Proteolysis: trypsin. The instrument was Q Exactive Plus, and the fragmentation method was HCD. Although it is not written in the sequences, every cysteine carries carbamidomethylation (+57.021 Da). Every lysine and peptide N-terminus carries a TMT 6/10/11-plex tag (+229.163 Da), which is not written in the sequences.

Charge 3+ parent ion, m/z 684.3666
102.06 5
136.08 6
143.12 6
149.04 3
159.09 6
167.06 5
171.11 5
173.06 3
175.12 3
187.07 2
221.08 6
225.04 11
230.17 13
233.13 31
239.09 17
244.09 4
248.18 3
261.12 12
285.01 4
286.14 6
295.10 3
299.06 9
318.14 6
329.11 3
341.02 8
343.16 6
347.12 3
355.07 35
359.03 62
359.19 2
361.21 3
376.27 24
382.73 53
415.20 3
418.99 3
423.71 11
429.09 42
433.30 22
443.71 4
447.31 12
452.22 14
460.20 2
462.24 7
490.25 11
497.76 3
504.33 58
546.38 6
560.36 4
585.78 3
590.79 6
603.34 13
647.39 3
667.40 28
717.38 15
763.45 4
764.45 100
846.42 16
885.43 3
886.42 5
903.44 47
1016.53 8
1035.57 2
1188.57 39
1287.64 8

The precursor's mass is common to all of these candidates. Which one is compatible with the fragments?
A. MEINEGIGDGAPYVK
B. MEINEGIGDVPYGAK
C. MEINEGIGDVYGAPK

It is B, MEINEGIGDVPYGAK.

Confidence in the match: firm
Fragment ions:
ion	m/z
y1	376.27
y2	447.31
y3	504.33
y4	667.40
y5	764.45
y5^2	382.73
y8	1035.57
b1	361.21
b2	490.25
b3	603.34
b4	717.38
b5	846.42
b6	903.44
b7	1016.53
b9	1188.57
b10	1287.64
b6-H2O	885.43
b6-NH3	886.42
GI-CO internal	143.12
GI internal	171.11
GD internal	173.06
EG internal	187.07
PY-CO internal	233.13
NE internal	244.09
PY internal	261.12
IGD internal	286.14
PYG internal	318.14
GIGD internal	343.16
imm(E)	102.06
imm(Y)	136.08
intact tag	230.17